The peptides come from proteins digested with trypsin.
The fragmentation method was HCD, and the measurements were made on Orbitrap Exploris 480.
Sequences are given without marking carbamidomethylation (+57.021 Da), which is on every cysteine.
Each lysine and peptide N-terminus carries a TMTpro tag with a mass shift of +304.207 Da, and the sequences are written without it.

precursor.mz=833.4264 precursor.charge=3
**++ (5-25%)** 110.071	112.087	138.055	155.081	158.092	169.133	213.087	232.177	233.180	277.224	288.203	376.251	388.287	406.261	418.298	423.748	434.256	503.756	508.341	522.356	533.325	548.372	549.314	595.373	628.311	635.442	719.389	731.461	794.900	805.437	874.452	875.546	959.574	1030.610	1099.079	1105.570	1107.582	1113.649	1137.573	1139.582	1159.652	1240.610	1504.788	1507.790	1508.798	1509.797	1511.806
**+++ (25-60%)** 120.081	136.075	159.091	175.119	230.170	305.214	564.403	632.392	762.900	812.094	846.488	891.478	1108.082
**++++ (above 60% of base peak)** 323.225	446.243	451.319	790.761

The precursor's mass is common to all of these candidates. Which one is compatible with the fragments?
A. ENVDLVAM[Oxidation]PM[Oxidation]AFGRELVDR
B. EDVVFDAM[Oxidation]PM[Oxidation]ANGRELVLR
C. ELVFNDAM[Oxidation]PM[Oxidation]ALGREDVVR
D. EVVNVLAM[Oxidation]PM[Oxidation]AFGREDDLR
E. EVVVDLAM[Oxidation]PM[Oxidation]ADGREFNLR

E; EVVVDLAM[Oxidation]PM[Oxidation]ADGREFNLR.

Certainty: 99%
Peak assignments: 175.119 = y1; 288.203 = y2; 549.314 = y4; 891.478 = y7; 446.243 = y7(2+); 503.756 = y8(2+); 434.256 = b1; 533.325 = b2; 632.392 = b3; 731.461 = b4; 846.488 = b5; 959.574 = b6; 1030.610 = b7; 158.092 = y1-17; 874.452 = y7-17; 1113.649 = b8-64; 406.261 = a1; 812.094 = precursor-64(3+); 112.087 = immonium R-17; 120.081 = immonium F; 305.214 = tag ion